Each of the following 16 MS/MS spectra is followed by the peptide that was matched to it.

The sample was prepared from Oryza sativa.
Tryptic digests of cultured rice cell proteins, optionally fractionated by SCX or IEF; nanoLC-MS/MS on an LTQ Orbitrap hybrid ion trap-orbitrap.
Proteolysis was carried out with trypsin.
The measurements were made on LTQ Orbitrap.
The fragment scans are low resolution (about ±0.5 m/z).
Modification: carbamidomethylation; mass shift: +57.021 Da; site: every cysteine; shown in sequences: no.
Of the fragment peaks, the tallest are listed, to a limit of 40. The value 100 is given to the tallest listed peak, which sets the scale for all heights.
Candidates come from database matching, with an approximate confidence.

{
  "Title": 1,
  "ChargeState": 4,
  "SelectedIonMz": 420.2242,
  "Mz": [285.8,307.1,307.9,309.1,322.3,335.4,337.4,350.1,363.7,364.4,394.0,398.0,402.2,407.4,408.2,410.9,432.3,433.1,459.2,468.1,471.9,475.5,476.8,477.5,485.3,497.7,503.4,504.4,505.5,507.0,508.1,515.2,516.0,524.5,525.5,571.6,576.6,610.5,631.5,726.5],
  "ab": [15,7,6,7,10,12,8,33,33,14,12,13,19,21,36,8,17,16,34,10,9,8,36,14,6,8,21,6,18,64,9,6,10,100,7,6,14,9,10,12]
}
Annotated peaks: 322.3 [y2 +FR]; 459.2 [y3 +H]; 335.4 [y5++ +PI]; 726.5 [y6 +G]; 432.3 [y7++ +H]; 524.5 [y9++ +PS]; 350.1 [y9+++]; 503.4 [b4]; 631.5 [b5 +K]; 408.2 [b7++ +PS]; 476.8 [b8++ +H]; 505.5 [b9++ +G]; 610.5 [b11++ +PI]; 485.3 [b4-H2O]; 363.7 [y6++ or b10-H2O+++]; 504.4 [b4 iso1]
Proposed sequence: RMNTKPSHGPIHFR [firm]

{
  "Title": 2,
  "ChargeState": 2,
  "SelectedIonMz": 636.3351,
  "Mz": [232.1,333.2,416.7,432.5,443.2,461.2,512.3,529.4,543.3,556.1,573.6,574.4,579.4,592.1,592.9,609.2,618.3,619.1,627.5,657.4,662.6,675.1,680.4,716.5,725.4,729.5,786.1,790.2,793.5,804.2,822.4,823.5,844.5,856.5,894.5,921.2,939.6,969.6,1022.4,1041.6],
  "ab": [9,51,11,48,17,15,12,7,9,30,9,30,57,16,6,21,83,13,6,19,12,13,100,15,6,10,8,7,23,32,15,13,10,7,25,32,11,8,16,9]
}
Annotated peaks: 232.1 [y2 +GR]; 333.2 [y3 +T]; 432.5 [y4 +V]; 579.4 [y5 +F]; 680.4 [y6 +T]; 793.5 [y7 +L]; 894.5 [y8 +T]; 1041.6 [y9 +F]; 939.6 [b8]; 461.2 [b4-H2O]; 574.4 [b5-H2O]; 822.4 [b7-H2O]; 627.5 [precursor-H2O++]
Proposed sequence: ETFTLTFVTGR [firm]

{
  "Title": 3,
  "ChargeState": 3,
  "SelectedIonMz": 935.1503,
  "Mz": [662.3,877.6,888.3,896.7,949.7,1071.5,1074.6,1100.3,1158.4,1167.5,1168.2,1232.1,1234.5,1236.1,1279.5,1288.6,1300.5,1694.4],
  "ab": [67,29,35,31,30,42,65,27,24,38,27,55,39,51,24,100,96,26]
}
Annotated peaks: 662.3 [y6]; 888.3 [y8 +LL]; 896.7 [y15++]; 1074.6 [y19++]; 1167.5 [y21++ +SV]; 1232.1 [y22++ +E]; 1288.6 [y23++ +L]; 1071.5 [b19++]; 1236.1 [b22++ +SEL]; 1300.5 [b23++ +E]; 1158.4 [y21-H2O++]; 1279.5 [y23-H2O++]; 949.7 [b17-H2O++]
Proposed sequence: NILESVGVEANDERLEFLLSELEGK [good]

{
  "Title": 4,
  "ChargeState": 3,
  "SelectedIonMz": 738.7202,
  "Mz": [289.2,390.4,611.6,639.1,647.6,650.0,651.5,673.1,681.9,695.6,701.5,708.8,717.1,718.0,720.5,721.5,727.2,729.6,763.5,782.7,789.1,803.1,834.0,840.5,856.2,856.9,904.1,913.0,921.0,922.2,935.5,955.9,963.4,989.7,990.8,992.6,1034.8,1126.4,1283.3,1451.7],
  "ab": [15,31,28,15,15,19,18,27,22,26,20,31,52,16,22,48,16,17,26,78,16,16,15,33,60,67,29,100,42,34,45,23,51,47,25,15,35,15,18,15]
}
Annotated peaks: 289.2 [y3 +AAK]; 390.4 [y4 +T]; 763.5 [y7 +LFL]; 992.6 [y10 +ASA]; 611.6 [b12++]; 647.6 [b13++ +A]; 1451.7 [b15 +SA]; 782.7 [b16++ +L]; 856.9 [b17++ +F]; 913.0 [b18++ +L]; 963.4 [b19++ +T]; 1034.8 [b21++ +AA]; 681.9 [b14-H2O++]; 904.1 [b18-H2O++]
Proposed sequence: VPEALYGGTGNYASALFLTAAK [good]

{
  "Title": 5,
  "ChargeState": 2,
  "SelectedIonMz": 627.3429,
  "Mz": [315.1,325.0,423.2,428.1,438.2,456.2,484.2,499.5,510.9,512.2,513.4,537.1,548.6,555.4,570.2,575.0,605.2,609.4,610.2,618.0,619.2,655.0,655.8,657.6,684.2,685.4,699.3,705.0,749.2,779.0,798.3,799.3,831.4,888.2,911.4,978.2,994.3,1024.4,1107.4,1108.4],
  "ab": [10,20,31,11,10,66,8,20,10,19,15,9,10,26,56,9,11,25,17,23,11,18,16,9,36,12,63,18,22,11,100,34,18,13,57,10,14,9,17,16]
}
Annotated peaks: 423.2 [y3 +FEK]; 570.2 [y4 +F]; 699.3 [y5 +E]; 798.3 [y6 +V]; 911.4 [y7 +L]; 1024.4 [y8 +L]; 456.2 [b5]; 555.4 [b6 +V]; 831.4 [b8 +EF]; 325.0 [b4-H2O]; 438.2 [b5-H2O]; 315.1 [a4]; 799.3 [y6 iso1]
Proposed sequence: ASALLVEFFEK [firm]

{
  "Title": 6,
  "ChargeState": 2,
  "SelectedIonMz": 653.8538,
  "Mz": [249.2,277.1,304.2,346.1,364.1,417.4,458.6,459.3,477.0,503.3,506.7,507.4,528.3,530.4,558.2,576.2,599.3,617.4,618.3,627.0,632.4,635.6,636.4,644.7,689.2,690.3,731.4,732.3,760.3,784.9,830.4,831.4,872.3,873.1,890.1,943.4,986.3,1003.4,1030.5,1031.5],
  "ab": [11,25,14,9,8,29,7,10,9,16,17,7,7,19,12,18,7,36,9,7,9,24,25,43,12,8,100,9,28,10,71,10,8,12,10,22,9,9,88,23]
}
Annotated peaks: 304.2 [y2 +ER]; 417.4 [y3 +I]; 530.4 [y4 +L]; 617.4 [y5 +S]; 731.4 [y6 +N]; 830.4 [y7 +V]; 943.4 [y8 +L]; 1030.5 [y9 +S]; 277.1 [b2 +FE]; 364.1 [b3 +S]; 477.0 [b4 +L]; 576.2 [b5 +V]; 1003.4 [b9]; 599.3 [y5-H2O]; 346.1 [b3-H2O]; 459.3 [b4-H2O]; 558.2 [b5-H2O]; 760.3 [b7-NH3]; 872.3 [b8-H2O]; 249.2 [a2]; 644.7 [precursor-H2O++]; 618.3 [y5 iso1]; 732.3 [y6 iso1]; 831.4 [y7 iso1]; 1031.5 [y9 iso1]
Proposed sequence: FESLVNSLIER [firm]

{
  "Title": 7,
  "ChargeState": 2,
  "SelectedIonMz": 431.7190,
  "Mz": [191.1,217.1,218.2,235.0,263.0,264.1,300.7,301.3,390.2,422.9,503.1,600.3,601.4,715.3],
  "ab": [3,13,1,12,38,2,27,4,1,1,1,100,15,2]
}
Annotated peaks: 390.2 [y3 +NEK]; 600.3 [y5 +PL]; 300.7 [y5++]; 263.0 [b2 +FD]; 235.0 [a2]; 601.4 [y5 iso1]
Proposed sequence: FDPLNEK [firm]

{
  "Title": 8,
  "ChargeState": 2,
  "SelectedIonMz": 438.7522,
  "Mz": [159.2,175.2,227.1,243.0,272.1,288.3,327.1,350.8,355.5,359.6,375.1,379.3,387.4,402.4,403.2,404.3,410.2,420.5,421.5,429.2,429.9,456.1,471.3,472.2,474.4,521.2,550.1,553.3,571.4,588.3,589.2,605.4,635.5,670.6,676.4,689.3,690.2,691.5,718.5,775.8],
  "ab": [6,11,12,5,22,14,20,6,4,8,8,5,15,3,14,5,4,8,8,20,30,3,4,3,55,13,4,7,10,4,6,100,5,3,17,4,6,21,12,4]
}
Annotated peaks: 175.2 [y1 +R]; 288.3 [y2 +I]; 387.4 [y3 +V]; 474.4 [y4 +S]; 605.4 [y5 +M]; 718.5 [y6 +L]; 159.2 [b2 +TG]; 272.1 [b3 +L]; 403.2 [b4 +M]; 571.4 [b6-H2O]; 429.9 [precursor-H2O++]; 404.3 [b4 iso1]
Proposed sequence: TGLMSVIR [firm]

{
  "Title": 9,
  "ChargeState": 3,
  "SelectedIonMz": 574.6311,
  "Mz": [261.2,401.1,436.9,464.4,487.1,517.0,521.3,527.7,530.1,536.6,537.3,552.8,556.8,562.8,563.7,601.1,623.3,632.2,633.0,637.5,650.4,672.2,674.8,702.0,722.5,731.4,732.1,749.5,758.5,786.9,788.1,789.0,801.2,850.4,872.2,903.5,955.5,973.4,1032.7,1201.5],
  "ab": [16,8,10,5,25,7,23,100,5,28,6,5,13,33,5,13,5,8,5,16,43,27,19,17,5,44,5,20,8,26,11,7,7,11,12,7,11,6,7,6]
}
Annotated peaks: 521.3 [y4]; 650.4 [y5 +E]; 749.5 [y6 +V]; 850.4 [y7 +T]; 672.2 [b7]; 801.2 [b8 +E]; 401.1 [b8++]; 872.2 [b9 +A]; 436.9 [b9++]; 973.4 [b10 +T]; 487.1 [b10++]; 536.6 [b11++ +V]; 1201.5 [b12 +E]; 601.1 [b12++]; 674.8 [b13++ +F]; 731.4 [b14++ +L]; 632.2 [y5-H2O]; 903.5 [y8-H2O]; 637.5 [y12-H2O++]; 702.0 [y13-H2O++]; 758.5 [y14-H2O++]; 786.9 [y15-H2O++]; 955.5 [b10-H2O]; 527.7 [b11-H2O++]; 722.5 [b14-H2O++]; 261.2 [y2 or y4++]
Proposed sequence: MGLEAAVEATVEFLNK [good]

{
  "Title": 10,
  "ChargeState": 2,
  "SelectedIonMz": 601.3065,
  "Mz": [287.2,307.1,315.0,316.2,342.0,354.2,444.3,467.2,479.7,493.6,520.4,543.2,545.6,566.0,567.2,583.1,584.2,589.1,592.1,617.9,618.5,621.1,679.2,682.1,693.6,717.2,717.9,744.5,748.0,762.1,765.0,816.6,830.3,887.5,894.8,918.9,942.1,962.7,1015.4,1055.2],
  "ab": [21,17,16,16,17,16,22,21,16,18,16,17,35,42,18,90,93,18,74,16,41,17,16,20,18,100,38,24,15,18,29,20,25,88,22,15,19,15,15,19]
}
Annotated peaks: 717.2 [y6]; 830.3 [y7 +L]; 887.5 [y8 +G]; 444.3 [y8++]; 479.7 [y9++ +A]; 1015.4 [y10 +G]; 566.0 [y11++ +D]; 315.0 [b4]; 584.2 [b7 +GLV]; 354.2 [b5-H2O]; 467.2 [b6-H2O]; 592.1 [precursor-H2O++]
Proposed sequence: ADGAGLVNEDLK [firm]

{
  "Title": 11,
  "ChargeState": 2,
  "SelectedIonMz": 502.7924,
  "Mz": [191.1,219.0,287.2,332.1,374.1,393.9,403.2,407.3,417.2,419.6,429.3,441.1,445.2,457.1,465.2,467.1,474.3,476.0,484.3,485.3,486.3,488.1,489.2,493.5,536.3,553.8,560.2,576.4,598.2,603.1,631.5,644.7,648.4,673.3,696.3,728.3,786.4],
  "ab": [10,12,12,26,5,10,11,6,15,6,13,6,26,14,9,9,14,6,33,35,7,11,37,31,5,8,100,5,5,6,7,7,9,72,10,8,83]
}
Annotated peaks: 374.1 [y3 +NLK]; 489.2 [y4 +D]; 560.2 [y5 +A]; 673.3 [y6 +L]; 786.4 [y7 +L]; 393.9 [y7++]; 429.3 [y8++ +A]; 219.0 [b2 +FA]; 332.1 [b3 +L]; 445.2 [b4 +L]; 728.3 [b7-NH3]; 191.1 [a2]; 417.2 [a4]; 493.5 [precursor-H2O++]
Proposed sequence: FALLADNLK [firm]

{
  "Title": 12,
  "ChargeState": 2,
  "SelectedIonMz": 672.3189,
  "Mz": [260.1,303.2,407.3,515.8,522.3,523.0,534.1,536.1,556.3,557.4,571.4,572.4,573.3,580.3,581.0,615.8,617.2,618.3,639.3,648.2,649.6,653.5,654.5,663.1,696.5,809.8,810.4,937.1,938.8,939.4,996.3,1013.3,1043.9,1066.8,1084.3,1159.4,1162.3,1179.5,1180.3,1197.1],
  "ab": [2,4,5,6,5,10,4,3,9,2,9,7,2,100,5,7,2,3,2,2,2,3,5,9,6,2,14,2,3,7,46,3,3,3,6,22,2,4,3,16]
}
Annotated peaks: 260.1 [y2 +IK]; 407.3 [y3 +F]; 536.1 [y4 +E]; 810.4 [y6 +NC]; 939.4 [y7 +E]; 996.3 [y8 +G]; 1159.4 [y9 +Y]; 580.3 [y9++]; 615.8 [y10++ +A]; 534.1 [b5]; 648.2 [b6 +N]; 937.1 [b8 +CE]; 1084.3 [b9 +F]; 571.4 [y9-H2O++]; 1179.5 [b10-H2O]; 663.1 [precursor-H2O++]
Proposed sequence: LAYGENCEFIK [firm]

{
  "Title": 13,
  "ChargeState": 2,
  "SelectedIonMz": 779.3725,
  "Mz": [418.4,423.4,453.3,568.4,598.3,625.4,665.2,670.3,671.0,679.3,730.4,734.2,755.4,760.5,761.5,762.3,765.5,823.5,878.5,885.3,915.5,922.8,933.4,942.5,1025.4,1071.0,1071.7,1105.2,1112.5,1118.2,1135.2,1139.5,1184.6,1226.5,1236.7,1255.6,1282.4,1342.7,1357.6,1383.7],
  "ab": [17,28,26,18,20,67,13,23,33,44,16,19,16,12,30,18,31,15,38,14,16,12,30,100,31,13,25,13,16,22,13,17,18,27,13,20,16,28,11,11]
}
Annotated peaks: 453.3 [y3 +MFR]; 568.4 [y4 +D]; 625.4 [y5 +G]; 942.5 [y8 +GLF]; 1184.6 [y10 +LE]; 1255.6 [y11 +A]; 1342.7 [y12 +S]; 933.4 [b9]; 1236.7 [b12 +GDM]; 1383.7 [b13 +F]; 755.4 [y6-NH3]; 598.3 [b6-H2O]; 915.5 [b9-H2O]
Proposed sequence: SQSALEGLFGDMFR [firm]

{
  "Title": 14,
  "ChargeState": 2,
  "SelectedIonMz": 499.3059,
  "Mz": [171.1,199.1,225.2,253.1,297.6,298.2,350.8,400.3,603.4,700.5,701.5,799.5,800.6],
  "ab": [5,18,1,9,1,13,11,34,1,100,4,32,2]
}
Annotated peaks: 603.4 [y5]; 700.5 [y6 +P]; 350.8 [y6++]; 799.5 [y7 +V]; 400.3 [y7++]; 199.1 [b2 +VV]; 298.2 [b3 +V]; 171.1 [a2]; 701.5 [y6 iso1]; 800.6 [y7 iso1]
Proposed sequence: VVVPESVLR [good]

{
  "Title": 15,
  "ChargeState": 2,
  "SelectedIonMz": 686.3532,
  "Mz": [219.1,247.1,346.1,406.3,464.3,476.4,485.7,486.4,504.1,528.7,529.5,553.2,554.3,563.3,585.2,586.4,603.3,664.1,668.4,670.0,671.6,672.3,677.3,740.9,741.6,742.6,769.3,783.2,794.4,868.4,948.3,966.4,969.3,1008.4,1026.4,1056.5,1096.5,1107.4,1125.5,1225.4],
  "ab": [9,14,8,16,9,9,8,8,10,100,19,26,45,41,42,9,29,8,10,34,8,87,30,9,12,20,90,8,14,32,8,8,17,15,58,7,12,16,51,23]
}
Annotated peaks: 406.3 [y3 +CVK]; 553.2 [y4 +F]; 769.3 [y6 +SE]; 868.4 [y7 +V]; 969.3 [y8 +T]; 485.7 [y8++]; 1026.4 [y9 +G]; 1125.5 [y10 +V]; 563.3 [y10++]; 247.1 [b2 +VF]; 346.1 [b3 +V]; 504.1 [b5 +GT]; 603.3 [b6 +V]; 966.4 [b9 +SEF]; 1008.4 [y9-H2O]; 1107.4 [y10-H2O]; 554.3 [y10-H2O++]; 486.4 [b5-H2O]; 585.2 [b6-H2O]; 672.3 [b7-H2O]; 948.3 [b9-H2O]; 219.1 [a2]; 476.4 [y8-H2O++ or a5]; 677.3 [precursor-H2O++]
Proposed sequence: VFVGTVSEFCVK [firm]

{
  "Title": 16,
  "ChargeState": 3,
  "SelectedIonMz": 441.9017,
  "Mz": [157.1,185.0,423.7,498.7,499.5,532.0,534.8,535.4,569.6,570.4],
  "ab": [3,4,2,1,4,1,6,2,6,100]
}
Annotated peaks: 499.5 [y9++]; 534.8 [y10++ +A]; 570.4 [y11++ +A]; 185.0 [b2 +AI]; 157.1 [a2]
Proposed sequence: AIAAYNKGESTAK [good]